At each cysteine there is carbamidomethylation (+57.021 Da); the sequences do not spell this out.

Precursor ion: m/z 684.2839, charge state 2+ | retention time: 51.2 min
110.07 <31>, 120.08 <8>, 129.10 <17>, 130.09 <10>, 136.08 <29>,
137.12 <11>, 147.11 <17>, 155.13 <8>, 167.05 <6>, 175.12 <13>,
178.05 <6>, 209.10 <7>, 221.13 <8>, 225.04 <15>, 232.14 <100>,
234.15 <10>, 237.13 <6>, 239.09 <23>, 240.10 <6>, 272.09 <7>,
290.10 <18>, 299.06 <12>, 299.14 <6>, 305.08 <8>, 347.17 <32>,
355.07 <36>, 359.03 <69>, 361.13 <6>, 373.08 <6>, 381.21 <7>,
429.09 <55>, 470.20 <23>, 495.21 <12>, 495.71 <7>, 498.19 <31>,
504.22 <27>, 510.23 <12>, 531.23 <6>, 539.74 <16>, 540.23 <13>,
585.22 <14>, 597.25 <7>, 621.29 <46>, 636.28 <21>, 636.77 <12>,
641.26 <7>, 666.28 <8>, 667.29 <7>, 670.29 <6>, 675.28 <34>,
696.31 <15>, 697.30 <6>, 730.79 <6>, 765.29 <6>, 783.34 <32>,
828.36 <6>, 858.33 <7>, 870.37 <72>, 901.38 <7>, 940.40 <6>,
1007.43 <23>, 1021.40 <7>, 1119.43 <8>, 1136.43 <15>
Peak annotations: 175.12 -> y1 +R; 232.14 -> y2 +G; 347.17 -> y3 +N(+0.98); 510.23 -> y4 +Y; 696.31 -> y5 +W; 783.34 -> y6 +S; 870.37 -> y7 +S; 1007.43 -> y8 +H; 504.22 -> y8^2; 539.74 -> y9^2 +A; 597.25 -> y10^2 +D; 290.10 -> b3 +SSD; 361.13 -> b4 +A; 498.19 -> b5 +H; 585.22 -> b6 +S; 858.33 -> b8 +SW; 1021.40 -> b9 +Y; 1136.43 -> b10 +N(+0.98); 495.21 -> y8-H2O^2; 495.71 -> y8-NH3^2; 531.23 -> y9-NH3^2; 272.09 -> b3-H2O; 470.20 -> a5; 675.28 -> p-H2O^2; 209.10 -> AH internal; 110.07 -> immonium H; 136.08 -> immonium Y
Proposed peptides:
1) SSDAHSSWYN(+0.98)GR - 99%
PTMs: deamidation on N10; Elemental formula: C57H78N18O22; Theoretical neutral mass: 1366.5538 Da; Precursor error: -0.4 ppm; Explained intensity: 54%; From protein: RNA-binding motif protein, X-linked 2 (RBMX2, Q9Y388); Location: 272-283; Precursor neutral mass: 1366.553 Da; Order taken from the database: none

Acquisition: The sample analysed here came from Homo sapiens. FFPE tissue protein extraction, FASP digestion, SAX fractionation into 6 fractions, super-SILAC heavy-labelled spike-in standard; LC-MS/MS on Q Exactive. Recorded for this sample: material: prostate tissue, FFPE radical prostatectomy; extract: whole cell protein extract, FASP digest; method: super-SILAC spike-in, SAX fractionation, Q Exactive. Protease: trypsin. Fragmentation by HCD.